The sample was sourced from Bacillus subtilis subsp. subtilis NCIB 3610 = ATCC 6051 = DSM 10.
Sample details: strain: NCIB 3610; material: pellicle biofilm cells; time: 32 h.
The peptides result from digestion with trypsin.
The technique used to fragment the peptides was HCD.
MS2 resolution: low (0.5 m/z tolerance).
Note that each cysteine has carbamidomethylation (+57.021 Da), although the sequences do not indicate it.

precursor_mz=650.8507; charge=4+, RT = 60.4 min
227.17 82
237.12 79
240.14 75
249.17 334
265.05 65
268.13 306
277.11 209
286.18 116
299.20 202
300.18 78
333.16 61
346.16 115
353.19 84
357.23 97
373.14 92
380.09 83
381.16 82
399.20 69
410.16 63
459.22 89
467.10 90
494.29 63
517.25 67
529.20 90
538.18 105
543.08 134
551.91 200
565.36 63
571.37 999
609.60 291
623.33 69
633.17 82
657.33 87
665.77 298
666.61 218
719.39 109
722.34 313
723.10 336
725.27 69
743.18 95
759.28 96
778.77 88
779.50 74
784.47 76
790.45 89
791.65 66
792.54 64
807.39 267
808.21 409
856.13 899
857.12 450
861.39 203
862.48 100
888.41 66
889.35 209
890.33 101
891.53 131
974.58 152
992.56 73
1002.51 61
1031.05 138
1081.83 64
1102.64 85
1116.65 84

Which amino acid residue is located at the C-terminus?
Lysine, symbol K.

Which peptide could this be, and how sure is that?
IYYTDSFPGIILDQLGFKRPEK
Estimated confidence: high

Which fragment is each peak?
571.37  y15^3
856.13  y15^2
249.17  a2
722.34  y12^2
665.77  y11^2
609.60  y10^2
807.39  y14^2
277.11  b2
861.39  y7
551.91  y9^2
974.58  y8
1031.05  y18^2
862.48  y7+i
743.18  b6
373.14  y3
529.20  y4
778.77  y13^2
657.33  y5
1102.64  y9
725.27  b6-H2O
265.05  y4^2

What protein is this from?
Probable siderophore-binding lipoprotein YfiY (yfiY, O31567), residues 205 to 226.

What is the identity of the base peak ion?
At m/z 571.37 the ion is y15^3, which denotes the last 15 residues (PGIILDQLGFKRPEK), charge 3+.

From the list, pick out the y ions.
y3, y4, y5, y7, y8, y9, y10, y11, y12, y13, y14, y15 and y18.

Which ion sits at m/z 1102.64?
The peak at m/z 1102.64 is y9: the last 9 residues (QLGFKRPEK), charge 1+.